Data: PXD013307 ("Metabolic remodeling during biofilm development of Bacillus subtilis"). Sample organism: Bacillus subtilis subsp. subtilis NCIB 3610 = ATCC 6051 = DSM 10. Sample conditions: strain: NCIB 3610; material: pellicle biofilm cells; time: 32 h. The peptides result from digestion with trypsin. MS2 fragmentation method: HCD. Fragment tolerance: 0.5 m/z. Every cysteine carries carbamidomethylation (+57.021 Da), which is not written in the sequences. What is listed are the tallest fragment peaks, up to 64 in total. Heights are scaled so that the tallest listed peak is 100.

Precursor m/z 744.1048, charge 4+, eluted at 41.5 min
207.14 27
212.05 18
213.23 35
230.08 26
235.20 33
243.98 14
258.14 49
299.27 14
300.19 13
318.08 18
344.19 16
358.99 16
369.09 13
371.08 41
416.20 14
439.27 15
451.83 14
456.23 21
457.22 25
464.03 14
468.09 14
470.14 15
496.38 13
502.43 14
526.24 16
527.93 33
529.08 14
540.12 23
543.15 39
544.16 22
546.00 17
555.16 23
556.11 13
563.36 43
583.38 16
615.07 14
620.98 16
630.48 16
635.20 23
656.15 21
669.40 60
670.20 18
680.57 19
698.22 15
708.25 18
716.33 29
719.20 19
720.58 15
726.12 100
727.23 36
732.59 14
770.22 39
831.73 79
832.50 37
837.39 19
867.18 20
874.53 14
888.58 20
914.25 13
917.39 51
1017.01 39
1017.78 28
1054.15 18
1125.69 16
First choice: FSTQEYGKPCIPDLPDAHFNISHSGR - secure, 99%
Mods: only the fixed ones | Calculated monoisotopic mass: 2972.3875 Da | Error: +0.9 ppm | Taxon: Bacillus subtilis | Observed mass: 2972.390 Da
Explained peaks:
m/z 456.23: y4+
m/z 543.15: y5+
m/z 770.22: y7+
m/z 917.39: y8+
m/z 527.93: y9++
m/z 1125.69: y10+
m/z 563.36: y10++
m/z 620.98: y11++
m/z 669.40: y12++
m/z 726.12: y13++
m/z 831.73: y15++
m/z 555.16: y15+++
m/z 888.58: y16++
m/z 1017.01: y18++
m/z 235.20: b2+
m/z 464.03: b4+
m/z 526.24: y5-NH3+
m/z 318.08: b3-H2O+
m/z 207.14: a2+
m/z 656.15: y6+ or b11++